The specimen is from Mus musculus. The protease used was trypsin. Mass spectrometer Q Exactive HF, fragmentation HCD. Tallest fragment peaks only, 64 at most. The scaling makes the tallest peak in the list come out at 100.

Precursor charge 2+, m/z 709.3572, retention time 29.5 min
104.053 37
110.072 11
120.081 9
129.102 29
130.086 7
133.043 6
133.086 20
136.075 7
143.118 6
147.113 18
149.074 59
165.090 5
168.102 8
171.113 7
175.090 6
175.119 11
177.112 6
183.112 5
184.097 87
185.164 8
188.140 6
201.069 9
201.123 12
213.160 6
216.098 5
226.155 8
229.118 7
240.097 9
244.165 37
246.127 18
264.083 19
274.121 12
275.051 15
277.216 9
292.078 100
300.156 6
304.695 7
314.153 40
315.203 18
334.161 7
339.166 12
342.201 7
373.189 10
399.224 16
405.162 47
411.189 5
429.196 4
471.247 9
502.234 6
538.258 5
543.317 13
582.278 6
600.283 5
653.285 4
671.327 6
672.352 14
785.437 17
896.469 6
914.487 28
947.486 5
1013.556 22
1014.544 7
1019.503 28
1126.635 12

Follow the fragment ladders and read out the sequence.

The neutral mass calculated from the precursor m/z 709.3572 and charge 2+ is 1416.700 Da.

In the y series, reading runs from the C-terminus and begins at water plus a proton (19.018):
y1 147.113: +128.095 = K
y2 244.165: +97.052 = P
y3 315.203: +71.038 = A
y ion 543.317: +228.114 = a gap consistent with D + L/I, or E + V
y ion 672.352: +129.035 = E
y ion 785.437: +113.085 = L/I
y ion 914.487: +129.050 = E
y ion 1013.556: +99.069 = V
y ion 1126.635: +113.079 = L/I
MH+ - last y ion: 291.07 = a gap consistent with C(+57.02) + M

The b ions, taken from the N-terminus, build up from a proton (1.007):
b2 292.078: +291.071 = a gap consistent with C(+57.02) + M
b3 405.162: +113.084 = L/I

Reading, N- to C-terminus: <gap 291.071>LVELE<gap 228.114>APK (unresolved stretches are given as masses). Leu and Ile weigh the same, so both are written L.

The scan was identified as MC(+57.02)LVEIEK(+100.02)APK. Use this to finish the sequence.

MC(+57.02) accounts for the 291.071 gap (calc. 291.071).
K(+100.02) accounts for the 228.114 gap (calc. 228.111).
Calculated mass 1416.699 Da; observed 1416.700 Da.

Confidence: 0.99
Fragment assignments: 292.078 = b2, 405.162 = b3, 244.165 = y2, 104.053 = immonium M, 129.102 = y1-H2O, 914.487 = y7, 1013.556 = y8, 264.083 = a2, 315.203 = y3, 147.113 = y1, 785.437 = y6, 672.352 = y5, 543.317 = y4, 1126.635 = y9, 373.189 = internal C(+57.02)LV, 471.247 = internal IEK(+100.02), 226.155 = y2-H2O, 130.086 = y1-NH3, 342.201 = internal LVE, 502.234 = internal C(+57.02)LVE, 133.043 = immonium C(cam), 896.469 = y7-H2O, 411.189 = internal EK(+100.02)A-H2O, 600.283 = internal EIEK(+100.02), 429.196 = internal EK(+100.02)A